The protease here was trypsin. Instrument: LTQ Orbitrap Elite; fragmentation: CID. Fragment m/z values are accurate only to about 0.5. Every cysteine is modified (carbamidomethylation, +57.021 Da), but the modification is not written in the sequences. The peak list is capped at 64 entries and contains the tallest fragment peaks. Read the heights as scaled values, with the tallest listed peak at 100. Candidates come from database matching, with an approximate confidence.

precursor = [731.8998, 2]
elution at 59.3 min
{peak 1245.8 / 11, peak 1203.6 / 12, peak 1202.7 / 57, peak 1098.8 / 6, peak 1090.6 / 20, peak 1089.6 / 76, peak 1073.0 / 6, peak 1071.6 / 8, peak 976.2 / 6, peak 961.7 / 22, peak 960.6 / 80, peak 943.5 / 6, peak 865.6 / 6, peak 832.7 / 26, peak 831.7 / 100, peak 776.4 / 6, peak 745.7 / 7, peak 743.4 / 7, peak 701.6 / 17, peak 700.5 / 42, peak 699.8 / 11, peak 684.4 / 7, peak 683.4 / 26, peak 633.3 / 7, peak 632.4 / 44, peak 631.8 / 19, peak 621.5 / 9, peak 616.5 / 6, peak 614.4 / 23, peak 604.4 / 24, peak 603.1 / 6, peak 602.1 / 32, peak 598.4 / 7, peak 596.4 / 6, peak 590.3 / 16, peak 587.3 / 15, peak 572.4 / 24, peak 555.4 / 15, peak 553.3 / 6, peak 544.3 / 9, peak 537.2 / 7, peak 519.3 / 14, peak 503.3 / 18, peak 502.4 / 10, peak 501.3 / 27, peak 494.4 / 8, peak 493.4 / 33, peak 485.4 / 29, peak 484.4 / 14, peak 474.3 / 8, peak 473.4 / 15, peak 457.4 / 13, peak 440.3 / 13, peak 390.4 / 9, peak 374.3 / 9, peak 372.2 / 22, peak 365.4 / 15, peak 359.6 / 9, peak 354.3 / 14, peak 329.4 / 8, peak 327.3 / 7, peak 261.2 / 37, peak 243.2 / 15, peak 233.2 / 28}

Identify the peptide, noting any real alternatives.
FLIEELPQGAFAK
Est. probability: 0.99

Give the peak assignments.
mz,ion
233.2,a(2)+
243.2,b(2)-H2O+
261.2,b(2)+
365.4,y(3)+
374.3,b(3)+
485.4,b(4)-H2O+
493.4,y(5)+
494.4,y(5)+ 13C
503.3,b(4)+
602.1,y(11)++
604.4,a(5)+ or y(6)-NH3+
614.4,b(5)-H2O+
621.5,y(6)+
632.4,b(5)+
633.3,b(5)+ 13C
745.7,b(6)+
831.7,y(8)+
832.7,y(8)+ 13C
943.5,y(9)-NH3+
960.6,y(9)+
961.7,y(9)+ 13C
1071.6,y(10)-H2O+
1089.6,y(10)+
1090.6,y(10)+ 13C
1098.8,b(10)+
1202.7,y(11)+
1203.6,y(11)+ 13C
1245.8,b(11)+

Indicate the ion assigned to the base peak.
m/z 831.7 corresponds to y(8)+, i.e. the last 8 residues (LPQGAFAK), charge 1+.

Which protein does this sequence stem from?
Protein lingerer (lig, Q86S05), residues 120 to 132.

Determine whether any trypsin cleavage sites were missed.
Zero.

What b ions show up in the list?
b2, b3, b4, b5, b6, b10 and b11.